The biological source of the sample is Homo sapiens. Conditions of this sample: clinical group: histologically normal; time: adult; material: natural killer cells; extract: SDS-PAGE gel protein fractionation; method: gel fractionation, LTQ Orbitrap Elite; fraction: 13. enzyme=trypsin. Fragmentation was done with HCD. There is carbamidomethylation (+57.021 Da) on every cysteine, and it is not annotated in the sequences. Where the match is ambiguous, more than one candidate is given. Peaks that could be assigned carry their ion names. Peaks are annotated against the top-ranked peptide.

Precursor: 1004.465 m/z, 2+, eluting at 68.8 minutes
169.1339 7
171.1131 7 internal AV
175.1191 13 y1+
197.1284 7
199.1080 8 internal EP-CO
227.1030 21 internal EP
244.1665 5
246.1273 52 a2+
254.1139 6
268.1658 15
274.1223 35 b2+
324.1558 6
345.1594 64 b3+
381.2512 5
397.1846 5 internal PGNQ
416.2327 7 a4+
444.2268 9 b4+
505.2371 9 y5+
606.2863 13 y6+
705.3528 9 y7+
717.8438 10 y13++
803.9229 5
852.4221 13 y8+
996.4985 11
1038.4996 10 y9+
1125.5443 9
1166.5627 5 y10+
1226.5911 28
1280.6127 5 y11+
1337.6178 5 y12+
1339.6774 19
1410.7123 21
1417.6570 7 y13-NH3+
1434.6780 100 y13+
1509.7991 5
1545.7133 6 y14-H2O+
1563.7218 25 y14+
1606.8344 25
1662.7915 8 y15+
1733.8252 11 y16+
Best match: CIAVEPGNQWFVTGSADR as its M+1 isotope
Estimated probability: 90%
Modifications: only the fixed ones
Elemental formula: C87H131N25O28S
Theoretical neutral mass: 2005.9316 Da
Bond coverage: 13 of 17
Source protein: Pleiotropic regulator 1 (PLRG1, O43660)
Residues: 209-226
Order not shown by the fragments: C1-I2, G14-D17